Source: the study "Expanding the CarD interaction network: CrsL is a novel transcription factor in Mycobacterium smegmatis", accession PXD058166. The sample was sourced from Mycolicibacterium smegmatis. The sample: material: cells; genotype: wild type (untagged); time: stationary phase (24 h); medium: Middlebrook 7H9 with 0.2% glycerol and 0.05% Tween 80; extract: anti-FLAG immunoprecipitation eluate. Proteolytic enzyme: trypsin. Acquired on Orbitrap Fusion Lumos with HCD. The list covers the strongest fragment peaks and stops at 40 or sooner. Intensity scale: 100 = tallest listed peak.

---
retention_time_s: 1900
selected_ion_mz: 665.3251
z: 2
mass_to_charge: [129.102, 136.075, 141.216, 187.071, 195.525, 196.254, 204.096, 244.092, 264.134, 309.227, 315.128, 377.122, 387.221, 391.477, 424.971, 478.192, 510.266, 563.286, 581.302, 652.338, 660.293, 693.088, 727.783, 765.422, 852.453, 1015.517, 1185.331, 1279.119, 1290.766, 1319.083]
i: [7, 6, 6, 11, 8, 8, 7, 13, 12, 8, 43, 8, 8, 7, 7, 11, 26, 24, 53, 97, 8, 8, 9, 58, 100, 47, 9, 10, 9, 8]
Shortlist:
1) ADQYSLAATAYR [firm]
PTMs: none
Chemical formula: C58H88N16O20
Intensity explained: 78%
Bonds covered: 7 of 11
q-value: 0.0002
Order not shown by the fragments: A1-D2, T9-R12
Fragment matches: imm. Y = 136.075, b2 = 187.071, int(DQ) = 244.092, b3 = 315.128, b4 = 478.192, y4 = 510.266, y5-H2O = 563.286, y5 = 581.302, y6 = 652.338, b6-H2O = 660.293, y7 = 765.422, y8 = 852.453, y9 = 1015.517